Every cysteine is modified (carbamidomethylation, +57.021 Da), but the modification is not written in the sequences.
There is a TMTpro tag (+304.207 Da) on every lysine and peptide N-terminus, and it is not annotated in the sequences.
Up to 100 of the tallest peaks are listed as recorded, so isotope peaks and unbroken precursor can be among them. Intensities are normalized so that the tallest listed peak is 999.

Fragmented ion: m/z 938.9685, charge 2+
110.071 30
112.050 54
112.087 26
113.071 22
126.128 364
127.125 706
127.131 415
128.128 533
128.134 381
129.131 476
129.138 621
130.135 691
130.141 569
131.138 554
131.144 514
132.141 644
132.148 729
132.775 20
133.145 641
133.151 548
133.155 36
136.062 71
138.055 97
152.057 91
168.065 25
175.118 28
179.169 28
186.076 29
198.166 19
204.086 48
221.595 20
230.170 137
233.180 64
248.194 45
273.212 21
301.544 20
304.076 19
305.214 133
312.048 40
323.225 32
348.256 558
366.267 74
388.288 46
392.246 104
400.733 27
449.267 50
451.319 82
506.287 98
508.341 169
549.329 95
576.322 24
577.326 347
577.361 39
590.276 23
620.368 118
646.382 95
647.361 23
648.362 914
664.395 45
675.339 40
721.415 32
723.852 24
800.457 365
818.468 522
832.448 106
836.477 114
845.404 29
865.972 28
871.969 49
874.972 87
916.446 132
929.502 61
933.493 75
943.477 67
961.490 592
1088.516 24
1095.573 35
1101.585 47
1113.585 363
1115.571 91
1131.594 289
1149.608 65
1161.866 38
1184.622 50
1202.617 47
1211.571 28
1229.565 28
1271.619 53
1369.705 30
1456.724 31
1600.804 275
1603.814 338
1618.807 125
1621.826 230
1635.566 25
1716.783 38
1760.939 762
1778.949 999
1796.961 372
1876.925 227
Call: SGGAAPSEPGSS[+79.9663]GK - 98%
Precursor error: -0.0 ppm
Observed mass: 1875.922 Da
Fragment annotation:
451.319: y1
508.341: y2
675.339: y3
916.446: y6
1229.565: y9
392.246: b1
449.267: b2
506.287: b3
577.326: b4
648.362: b5
832.448: b7
961.490: b8
1115.571: b10
577.361: y3-98
664.395: y4-98
721.415: y5-98
818.468: y6-98
1131.594: y9-98
1211.571: y9-18
943.477: b8-18
1271.619: b12-98
549.329: a4
620.368: a5
933.493: a8
1876.925: parent
305.214: tag ion
126.128: tag reporter
127.125: tag reporter
127.131: tag reporter
128.128: tag reporter
128.134: tag reporter
129.131: tag reporter
129.138: tag reporter
130.135: tag reporter
130.141: tag reporter
131.138: tag reporter
131.144: tag reporter
132.141: tag reporter
132.148: tag reporter
133.145: tag reporter
133.151: tag reporter
133.155: tag reporter

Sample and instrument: Sample organism: Rattus norvegicus. Experimental condition: material: hippocampus; time: aged (70 weeks old at start); extract: phosphopeptide enrichment; tmt mix: ethanol gavage and water gavage rats; fraction: 5. The protease here was trypsin. The data come from Q Exactive HF.